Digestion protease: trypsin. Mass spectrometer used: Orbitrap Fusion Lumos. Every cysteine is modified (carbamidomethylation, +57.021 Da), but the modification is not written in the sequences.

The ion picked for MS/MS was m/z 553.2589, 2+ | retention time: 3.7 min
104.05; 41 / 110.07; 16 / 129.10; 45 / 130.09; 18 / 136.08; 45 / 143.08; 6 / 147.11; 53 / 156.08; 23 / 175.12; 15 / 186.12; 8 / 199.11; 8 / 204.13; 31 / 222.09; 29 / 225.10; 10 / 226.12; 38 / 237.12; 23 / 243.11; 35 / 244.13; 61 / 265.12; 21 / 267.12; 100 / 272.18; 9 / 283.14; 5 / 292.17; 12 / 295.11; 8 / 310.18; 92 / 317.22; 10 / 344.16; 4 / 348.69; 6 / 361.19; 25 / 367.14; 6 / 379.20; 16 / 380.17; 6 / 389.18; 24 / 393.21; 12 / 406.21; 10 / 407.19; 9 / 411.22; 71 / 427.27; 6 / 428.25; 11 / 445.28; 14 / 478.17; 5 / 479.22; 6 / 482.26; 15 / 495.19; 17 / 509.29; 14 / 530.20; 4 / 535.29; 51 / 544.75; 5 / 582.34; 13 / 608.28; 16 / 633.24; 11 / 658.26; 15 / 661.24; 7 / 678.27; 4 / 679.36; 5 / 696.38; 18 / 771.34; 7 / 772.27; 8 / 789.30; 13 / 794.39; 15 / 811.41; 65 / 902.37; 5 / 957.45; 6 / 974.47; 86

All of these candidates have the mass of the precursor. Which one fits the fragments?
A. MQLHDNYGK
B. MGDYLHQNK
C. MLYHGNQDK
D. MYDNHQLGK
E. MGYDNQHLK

D

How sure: firm, 99%
Ion assignments: 147.11 [y1]; 204.13 [y2]; 317.22 [y3]; 445.28 [y4]; 582.34 [y5]; 696.38 [y6]; 348.69 [y6(2+)]; 811.41 [y7]; 406.21 [y7(2+)]; 974.47 [y8]; 295.11 [b2]; 661.24 [b5]; 789.30 [b6]; 902.37 [b7]; 129.10 [y1-18]; 130.09 [y1-17]; 186.12 [y2-18]; 427.27 [y4-18]; 428.25 [y4-17]; 679.36 [y6-17]; 794.39 [y7-17]; 957.45 [y8-17]; 479.22 [y8-17(2+)]; 772.27 [b6-17]; 267.12 [a2]; 633.24 [a5]; 544.75 [prec-17(2+)]; 367.14 [DNH internal]; 380.17 [NHQ internal]; 495.19 [DNHQ internal]; 530.20 [YDNH internal]; 104.05 [imm. M]; 110.07 [imm. H]; 136.08 [imm. Y]